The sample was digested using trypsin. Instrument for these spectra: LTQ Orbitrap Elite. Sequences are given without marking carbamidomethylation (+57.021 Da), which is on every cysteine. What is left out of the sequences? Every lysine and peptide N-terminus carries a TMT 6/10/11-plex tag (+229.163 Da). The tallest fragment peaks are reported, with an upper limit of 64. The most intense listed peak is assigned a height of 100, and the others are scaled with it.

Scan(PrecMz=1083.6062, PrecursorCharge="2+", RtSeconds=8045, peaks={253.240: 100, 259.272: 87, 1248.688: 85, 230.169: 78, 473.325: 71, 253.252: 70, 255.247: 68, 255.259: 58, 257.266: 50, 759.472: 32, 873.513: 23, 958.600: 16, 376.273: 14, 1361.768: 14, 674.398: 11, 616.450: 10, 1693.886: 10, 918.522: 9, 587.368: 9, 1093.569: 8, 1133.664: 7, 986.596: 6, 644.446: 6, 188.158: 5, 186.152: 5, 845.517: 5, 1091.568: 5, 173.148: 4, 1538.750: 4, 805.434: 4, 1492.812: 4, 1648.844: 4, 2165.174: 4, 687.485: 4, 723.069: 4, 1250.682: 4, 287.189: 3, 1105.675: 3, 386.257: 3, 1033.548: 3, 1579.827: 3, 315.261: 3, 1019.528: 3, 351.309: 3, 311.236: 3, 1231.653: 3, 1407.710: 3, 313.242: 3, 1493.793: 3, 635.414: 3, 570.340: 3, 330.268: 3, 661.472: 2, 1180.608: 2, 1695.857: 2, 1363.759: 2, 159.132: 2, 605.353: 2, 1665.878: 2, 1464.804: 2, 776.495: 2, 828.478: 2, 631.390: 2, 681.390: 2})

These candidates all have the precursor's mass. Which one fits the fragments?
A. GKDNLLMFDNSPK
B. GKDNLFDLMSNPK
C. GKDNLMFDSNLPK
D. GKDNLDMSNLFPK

Pick B, GKDNLFDLMSNPK. Per candidate, the matched b and y ions number 11 for A, 19 for B, 9 for C and 9 for D.

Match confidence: 99%
Fragment annotation: 1248.688 [b7] | 230.169 [cleaved tag] | 473.325 [y2] | 759.472 [b3] | 873.513 [b4] | 958.600 [a5] | 376.273 [y1] | 1361.768 [b8] | 674.398 [y4] | 616.450 [a2] | 1693.886 [b11] | 918.522 [y6] | 587.368 [y3] | 1133.664 [b6] | 986.596 [b5] | 644.446 [b2] | 845.517 [a4] | 805.434 [y5] | 1492.812 [b9] | 287.189 [b1] | 1105.675 [a6] | 1033.548 [y7] | 1231.653 [b7-NH3] | 570.340 [y3-NH3] | 1180.608 [y8] | 681.390 [b8++]